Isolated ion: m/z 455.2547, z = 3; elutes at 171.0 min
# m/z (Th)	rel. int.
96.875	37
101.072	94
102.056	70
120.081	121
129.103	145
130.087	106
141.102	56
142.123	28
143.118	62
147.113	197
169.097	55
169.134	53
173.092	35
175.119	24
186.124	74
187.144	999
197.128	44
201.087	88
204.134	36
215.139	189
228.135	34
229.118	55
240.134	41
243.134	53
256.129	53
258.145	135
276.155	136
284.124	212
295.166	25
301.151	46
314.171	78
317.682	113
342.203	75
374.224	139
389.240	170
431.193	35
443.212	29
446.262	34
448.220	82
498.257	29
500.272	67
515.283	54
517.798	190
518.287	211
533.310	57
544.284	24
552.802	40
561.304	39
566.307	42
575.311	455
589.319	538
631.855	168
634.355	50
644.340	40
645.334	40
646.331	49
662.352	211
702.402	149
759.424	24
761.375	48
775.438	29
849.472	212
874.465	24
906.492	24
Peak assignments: 147.11: y1, 276.16: y2, 389.24: y3, 518.29: y4, 589.32: y5, 295.17: y5(2+), 702.40: y6, 849.47: y7, 517.80: y8(2+), 575.31: y9(2+), 631.86: y10(2+), 215.14: b2, 515.28: b4, 258.15: b4(2+), 662.35: b5, 775.44: b6, 129.10: y1-18, 130.09: y1-17, 500.27: y4-18, 566.31: y9-18(2+), 197.13: b2-18, 498.26: b4-17, 644.34: b5-18, 187.14: a2, 634.36: a5, 173.09: AE-28 internal, 201.09: AE internal, 229.12: LD internal, 243.13: EL internal, 301.15: DK(+57.02) internal, 314.17: IAE internal, 443.21: AELE internal, 448.22: DK(+57.02)F internal, 561.30: LDK(+57.02)F internal, 102.06: immonium E, 120.08: immonium F
First choice: TLDK(+57.02)FIAELEK, probability 0.85
PTMs: carbamidomethylation on K4
Formula: C62H102N14O20
Calculated monoisotopic mass: 1362.7395 Da
Precursor mass error: +2.0 ppm
Cleavages seen: 10 of 10
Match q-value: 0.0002
Measured neutral mass: 1362.742 Da

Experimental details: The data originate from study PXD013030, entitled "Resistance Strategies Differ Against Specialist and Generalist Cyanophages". Experimental condition: organism: Synechococcus; treatment: cyanophage infection. Protease used: trypsin. The instrument in this experiment was Q Exactive; ions were fragmented by HCD.